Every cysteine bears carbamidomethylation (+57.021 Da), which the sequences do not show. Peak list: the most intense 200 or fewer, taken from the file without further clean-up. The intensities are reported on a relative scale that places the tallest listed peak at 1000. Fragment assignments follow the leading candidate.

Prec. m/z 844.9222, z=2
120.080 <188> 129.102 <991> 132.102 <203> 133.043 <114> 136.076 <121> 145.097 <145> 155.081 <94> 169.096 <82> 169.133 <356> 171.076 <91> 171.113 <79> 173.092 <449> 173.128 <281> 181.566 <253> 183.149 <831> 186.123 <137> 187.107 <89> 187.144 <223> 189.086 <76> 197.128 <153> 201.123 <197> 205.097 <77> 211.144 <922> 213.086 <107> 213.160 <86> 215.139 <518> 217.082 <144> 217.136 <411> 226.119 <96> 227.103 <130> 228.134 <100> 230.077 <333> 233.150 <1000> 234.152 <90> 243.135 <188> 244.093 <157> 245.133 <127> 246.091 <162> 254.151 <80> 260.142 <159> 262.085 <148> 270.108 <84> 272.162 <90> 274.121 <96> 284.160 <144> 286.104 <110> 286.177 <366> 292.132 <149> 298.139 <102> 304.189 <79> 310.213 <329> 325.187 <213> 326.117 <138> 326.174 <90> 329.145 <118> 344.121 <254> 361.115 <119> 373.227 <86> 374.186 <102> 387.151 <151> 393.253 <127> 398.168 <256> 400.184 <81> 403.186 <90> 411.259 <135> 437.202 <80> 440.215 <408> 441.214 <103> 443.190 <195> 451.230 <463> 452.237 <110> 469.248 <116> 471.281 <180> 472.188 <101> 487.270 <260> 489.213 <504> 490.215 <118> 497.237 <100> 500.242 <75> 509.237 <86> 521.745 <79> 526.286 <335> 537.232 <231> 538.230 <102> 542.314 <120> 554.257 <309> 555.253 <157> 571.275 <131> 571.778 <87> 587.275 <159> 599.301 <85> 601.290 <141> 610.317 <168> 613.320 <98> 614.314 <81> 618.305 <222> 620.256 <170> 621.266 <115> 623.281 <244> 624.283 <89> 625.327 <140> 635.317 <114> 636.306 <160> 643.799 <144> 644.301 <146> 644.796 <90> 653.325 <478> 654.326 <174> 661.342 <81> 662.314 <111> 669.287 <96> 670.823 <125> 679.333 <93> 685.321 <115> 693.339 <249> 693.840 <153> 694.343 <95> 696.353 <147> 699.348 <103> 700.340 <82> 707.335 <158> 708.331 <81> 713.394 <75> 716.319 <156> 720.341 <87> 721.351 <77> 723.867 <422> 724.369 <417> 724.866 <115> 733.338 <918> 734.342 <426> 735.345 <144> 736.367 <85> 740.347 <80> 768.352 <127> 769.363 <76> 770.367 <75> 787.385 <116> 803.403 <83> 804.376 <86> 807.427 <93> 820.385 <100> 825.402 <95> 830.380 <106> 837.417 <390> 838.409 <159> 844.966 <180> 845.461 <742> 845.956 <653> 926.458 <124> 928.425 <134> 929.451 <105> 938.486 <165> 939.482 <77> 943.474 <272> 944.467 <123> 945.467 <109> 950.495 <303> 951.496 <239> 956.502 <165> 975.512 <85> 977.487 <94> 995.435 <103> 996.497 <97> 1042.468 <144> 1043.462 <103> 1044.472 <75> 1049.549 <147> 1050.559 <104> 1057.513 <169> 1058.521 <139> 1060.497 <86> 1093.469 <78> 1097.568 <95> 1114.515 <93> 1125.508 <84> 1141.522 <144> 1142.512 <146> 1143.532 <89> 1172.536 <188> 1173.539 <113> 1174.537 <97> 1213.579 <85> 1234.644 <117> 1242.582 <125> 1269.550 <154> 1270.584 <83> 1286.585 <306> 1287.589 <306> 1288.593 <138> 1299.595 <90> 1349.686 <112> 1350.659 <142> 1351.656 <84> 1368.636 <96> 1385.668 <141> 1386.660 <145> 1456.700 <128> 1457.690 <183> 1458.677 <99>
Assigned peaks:
* 132.102 = y1
* 233.150 = y2
* 304.189 = y3
* 956.502 = y9
* 245.133 = b2
* 373.227 = b3
* 487.270 = b4
* 618.305 = b5
* 733.338 = b6
* 830.380 = b7
* 943.474 = b8
* 1057.513 = b9
* 1172.536 = b10
* 1286.585 = b11
* 643.799 = b11^2
* 1385.668 = b12
* 693.339 = b12^2
* 1456.700 = b13
* 215.139 = y2-18
* 286.177 = y3-18
* 614.314 = y6-18
* 938.486 = y9-18
* 1299.595 = y12-17
* 601.290 = b5-17
* 716.319 = b6-17
* 926.458 = b8-17
* 1269.550 = b11-17
* 1368.636 = b12-17
* 720.341 = b13-17^2
* 217.136 = a2
* 254.151 = internal VAT-18
* 272.162 = internal VAT
* 325.187 = internal PLN
* 326.174 = internal DPL
* 329.145 = internal DNV
* 344.121 = internal NDN
* 361.115 = internal NMD
* 374.186 = internal MKN
* 400.184 = internal DNVA
* 440.215 = internal DPLN
* 443.190 = internal NDNV
* 489.213 = internal KNMD
* 554.257 = internal PLNDN
* 653.325 = internal PLNDNV
* 234.152 = y2 M+1
* 441.214 = internal DPLN M+1
* 490.215 = internal KNMD M+1
* 644.301 = b11^2 M+1
* 654.326 = internal PLNDNV M+1
* 693.840 = b12^2 M+1
* 694.343 = b12^2 M+2
* 734.342 = b6 M+1
* 735.345 = b6 M+2
* 939.482 = y9-18 M+1
* 1058.521 = b9 M+1
* 1173.539 = b10 M+1
* 1174.537 = b10 M+2
* 1287.589 = b11 M+1
* 1288.593 = b11 M+2
* 1386.660 = b12 M+1
ID: LMKNMDPLNDNVATL, 0.99
Chemical formula: C71H121N19O24S2 | Matched intensity: 35% | Bond coverage: 13 of 14 | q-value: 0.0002 | From protein: Myosin-10 (MYH10, P35580) | Organism: Homo sapiens | Measured neutral mass: 1687.830 Da

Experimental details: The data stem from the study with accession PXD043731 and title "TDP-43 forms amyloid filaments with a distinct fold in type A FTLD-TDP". The analysed material came from Homo sapiens. Enzyme used for proteolysis: chymotrypsin. Note that the data were acquired on Orbitrap Eclipse with HCD fragmentation.